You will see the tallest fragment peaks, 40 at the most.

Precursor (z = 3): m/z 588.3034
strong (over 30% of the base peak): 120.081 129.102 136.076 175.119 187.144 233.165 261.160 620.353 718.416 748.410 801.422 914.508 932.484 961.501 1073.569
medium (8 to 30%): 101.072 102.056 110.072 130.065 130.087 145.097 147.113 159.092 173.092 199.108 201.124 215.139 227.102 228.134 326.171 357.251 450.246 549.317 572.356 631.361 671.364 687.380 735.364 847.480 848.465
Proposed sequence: TASSEITPEVQAVFQR - 99%
PTMs: none; Formula: C76H123N21O27; Mass error: -0.8 ppm; Intensity explained: 36%; Bond coverage: 8 of 15; From protein: Uncharacterized protein (TB927.1.2750, Q4GYU7); Species: Trypanosoma brucei; Order not shown by the fragments: T1-A2, S3-T7, P8-E9, F14-Q15
Fragment assignments: 101.072 imm Q, 102.056 imm E, 120.081 imm F, 145.097 a2, 173.092 b2, 175.119 y1, 326.171 internal-PEV, 450.246 y3, 549.317 y4, 620.353 y5, 748.410 y6, 847.480 y7, 1073.569 y9

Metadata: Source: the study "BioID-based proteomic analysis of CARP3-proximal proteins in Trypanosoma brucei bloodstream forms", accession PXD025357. This sample is of Trypanosoma brucei origin. Recorded for this sample: material: cells; time: bloodstream form. Digest: trypsin. Mass spectrometer: Q Exactive. Fragment m/z values are singly charged equivalents where a charge could be assigned, and as recorded otherwise.